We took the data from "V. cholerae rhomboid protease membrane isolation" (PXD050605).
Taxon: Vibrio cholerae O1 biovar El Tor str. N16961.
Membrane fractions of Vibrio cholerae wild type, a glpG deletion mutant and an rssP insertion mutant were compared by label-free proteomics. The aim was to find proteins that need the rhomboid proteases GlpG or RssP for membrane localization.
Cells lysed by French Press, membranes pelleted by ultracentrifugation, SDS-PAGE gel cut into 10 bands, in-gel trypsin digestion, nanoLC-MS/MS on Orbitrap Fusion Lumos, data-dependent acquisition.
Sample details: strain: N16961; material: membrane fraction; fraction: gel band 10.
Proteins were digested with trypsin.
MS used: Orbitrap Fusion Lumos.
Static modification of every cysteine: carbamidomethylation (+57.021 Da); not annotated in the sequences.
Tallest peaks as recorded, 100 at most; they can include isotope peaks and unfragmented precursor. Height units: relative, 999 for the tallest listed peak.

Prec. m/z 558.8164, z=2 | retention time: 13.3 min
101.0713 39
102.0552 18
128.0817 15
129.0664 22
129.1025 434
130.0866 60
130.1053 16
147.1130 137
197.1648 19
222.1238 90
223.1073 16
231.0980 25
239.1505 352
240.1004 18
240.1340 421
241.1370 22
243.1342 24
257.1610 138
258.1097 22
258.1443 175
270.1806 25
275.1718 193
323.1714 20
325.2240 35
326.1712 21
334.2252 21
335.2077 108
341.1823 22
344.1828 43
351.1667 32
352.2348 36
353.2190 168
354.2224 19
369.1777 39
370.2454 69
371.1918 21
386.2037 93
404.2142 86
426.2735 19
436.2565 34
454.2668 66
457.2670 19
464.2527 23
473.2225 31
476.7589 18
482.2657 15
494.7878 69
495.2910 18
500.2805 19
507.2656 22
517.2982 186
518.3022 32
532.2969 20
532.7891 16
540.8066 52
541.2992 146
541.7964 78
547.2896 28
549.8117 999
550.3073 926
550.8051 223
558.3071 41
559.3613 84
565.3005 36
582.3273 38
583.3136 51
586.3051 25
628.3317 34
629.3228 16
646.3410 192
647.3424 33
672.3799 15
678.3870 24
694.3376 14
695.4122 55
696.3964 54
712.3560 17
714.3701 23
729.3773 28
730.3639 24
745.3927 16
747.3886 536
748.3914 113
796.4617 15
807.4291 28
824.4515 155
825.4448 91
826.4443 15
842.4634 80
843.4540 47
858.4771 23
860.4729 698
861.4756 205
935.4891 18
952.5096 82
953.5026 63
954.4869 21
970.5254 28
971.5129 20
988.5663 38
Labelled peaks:
147.1130 → y1 +K
275.1718 → y2 +Q
404.2142 → y3 +E
517.2982 → y4 +L
646.3410 → y5 +E
747.3886 → y6 +T
860.4729 → y7 +L
988.5663 → y8 +K
494.7878 → y8(2+)
257.1610 → b2 +QK
370.2454 → b3 +L
842.4634 → b7
970.5254 → b8 +Q
129.1025 → y1-18
130.0866 → y1-17
258.1443 → y2-17
386.2037 → y3-18
628.3317 → y5-18
729.3773 → y6-18
730.3639 → y6-17
843.4540 → y7-17
239.1505 → b2-18
240.1340 → b2-17
352.2348 → b3-18
353.2190 → b3-17
454.2668 → b4-17
582.3273 → b5-18
583.3136 → b5-17
695.4122 → b6-18
696.3964 → b6-17
824.4515 → b7-18
952.5096 → b8-18
476.7589 → b8-18(2+)
101.0713 → a1
549.8117 → precursor-18(2+)
231.0980 → internal TE
240.1004 → internal EQ-18
243.1342 → internal EL
258.1097 → internal EQ
326.1712 → internal LTE-18
344.1828 → internal LTE
371.1918 → internal LEQ
457.2670 → internal LTEL
473.2225 → internal TELE
102.0552 → immonium E
130.1053 → y1-18 iso1
241.1370 → b2-17 iso1
354.2224 → b3-17 iso1
495.2910 → y8(2+) iso1
518.3022 → y4 iso1
647.3424 → y5 iso1
748.3914 → y6 iso1
861.4756 → y7 iso1
Top hit: QKLTELEQK - 99%
Modified residues: none | Monoisotopic mass: 1115.6186 Da | Precursor error: -0.4 ppm | Cleavages seen: 8 of 8 | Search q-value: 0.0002 | Protein: Ubiquinone biosynthesis accessory factor UbiK (ubiK, Q9KVI3) | Position in protein: 64-72 | Taxon: Vibrio cholerae